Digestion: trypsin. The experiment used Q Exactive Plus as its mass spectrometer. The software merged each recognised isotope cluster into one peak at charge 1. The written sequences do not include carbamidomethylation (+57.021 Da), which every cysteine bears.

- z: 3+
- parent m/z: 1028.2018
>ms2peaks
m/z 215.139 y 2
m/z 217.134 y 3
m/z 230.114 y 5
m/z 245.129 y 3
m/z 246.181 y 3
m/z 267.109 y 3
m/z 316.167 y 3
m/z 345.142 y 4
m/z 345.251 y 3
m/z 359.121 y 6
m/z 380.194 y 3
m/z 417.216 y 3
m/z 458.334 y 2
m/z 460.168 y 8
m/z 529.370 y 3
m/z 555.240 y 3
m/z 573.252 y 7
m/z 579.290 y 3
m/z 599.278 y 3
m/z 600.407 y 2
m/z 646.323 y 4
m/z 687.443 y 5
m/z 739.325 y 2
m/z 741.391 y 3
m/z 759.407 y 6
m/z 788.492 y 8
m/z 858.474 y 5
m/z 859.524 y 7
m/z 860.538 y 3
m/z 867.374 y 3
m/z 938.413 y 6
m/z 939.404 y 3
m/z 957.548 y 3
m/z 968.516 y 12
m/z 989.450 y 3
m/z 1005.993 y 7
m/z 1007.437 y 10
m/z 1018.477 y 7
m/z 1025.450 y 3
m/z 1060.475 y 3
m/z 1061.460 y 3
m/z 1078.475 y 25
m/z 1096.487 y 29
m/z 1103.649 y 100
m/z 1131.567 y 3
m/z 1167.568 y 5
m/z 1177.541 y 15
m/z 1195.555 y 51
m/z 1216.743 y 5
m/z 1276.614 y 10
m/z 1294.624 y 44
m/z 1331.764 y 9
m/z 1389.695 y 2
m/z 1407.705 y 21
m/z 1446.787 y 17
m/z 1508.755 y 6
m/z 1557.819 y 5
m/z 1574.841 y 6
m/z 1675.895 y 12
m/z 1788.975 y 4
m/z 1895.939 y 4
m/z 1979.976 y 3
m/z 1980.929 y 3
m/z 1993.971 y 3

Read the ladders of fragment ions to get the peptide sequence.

For precursor m/z 1028.2018 and charge 3+: neutral mass 3081.584 Da.

y ions, from the C-terminus, starting at water plus a proton (19.018):
y2 246.181: +227.163 = a gap that fits K + V (order open)
y3 345.251: +99.070 = V
y4 458.334: +113.083 = L/I
y5 529.370: +71.036 = A
y6 600.407: +71.037 = A
y7 687.443: +87.036 = S
y8 788.492: +101.049 = T
y9 859.524: +71.032 = A
y11 1103.649: +244.125 = a gap that fits F + P, or L/I + M (order open)
y12 1216.743: +113.094 = L/I
y13 1331.764: +115.021 = D
y14 1446.787: +115.023 = D
y15 1574.841: +128.054 = Q
y16 1675.895: +101.054 = T
y17 1788.975: +113.080 = L/I
Gap from the last y ion to MH+: 1293.62 = a gap, left open

b ladder (N-terminus first), start = proton (1.007):
b2 267.109: +266.102 = a gap that fits E + H (order open)
b3 380.194: +113.085 = L/I
b5 579.290: +199.096 = a gap that fits A + Q (order open)
b6 739.325: +160.035 = C(+57.02)
b7 867.374: +128.049 = Q
b8 938.413: +71.039 = A
b9 1025.450: +87.037 = S
b10 1096.487: +71.037 = A
b11 1195.555: +99.068 = V
b12 1294.624: +99.069 = V
b13 1407.705: +113.081 = L/I
b14 1508.755: +101.050 = T

Together the steps give [266.102 Da]L[199.096 Da]CQASAVVLTQDDL[244.125 Da]ATSAALV[227.163 Da], with each open stretch written as its mass. Read L as L or I.

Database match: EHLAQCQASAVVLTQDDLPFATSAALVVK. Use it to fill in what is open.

266.102 Da is EH, whose residues add up to 266.102.
199.096 Da is AQ, whose residues add up to 199.096.
244.125 Da is PF, whose residues add up to 244.121.
227.163 Da is VK, whose residues add up to 227.163.
The whole peptide comes to 3081.580 Da, against 3081.584 measured.

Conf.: 0.99
Assigned peaks:
mz,ion
1103.65,y11
1195.56,b11
1294.62,b12
1096.49,b10
1078.48,b10-H2O
1407.71,b13
1446.79,y14
1177.54,b11-H2O
1675.90,y16
1007.44,b9-H2O
1276.61,b12-H2O
1331.76,y13
788.49,y8
460.17,int(TQDD)
859.52,y9
1574.84,y15
1508.76,b14
938.41,b8
359.12,int(QDD)
230.11,int(TQ)
1167.57,a11
1216.74,y12
687.44,y7
1557.82,y15-NH3
1788.98,y17
345.14,int(TQD)
245.13,int(PF)
579.29,b5
246.18,y2
217.13,int(PF-CO)
1025.45,b9
417.22,int(PFAT)
316.17,int(PFA)
867.37,b7
345.25,y3
529.37,y5
380.19,b3
1979.98,b18
267.11,b2
600.41,y6
1389.70,b13-H2O
215.14,int(LT)
739.33,b6
458.33,y4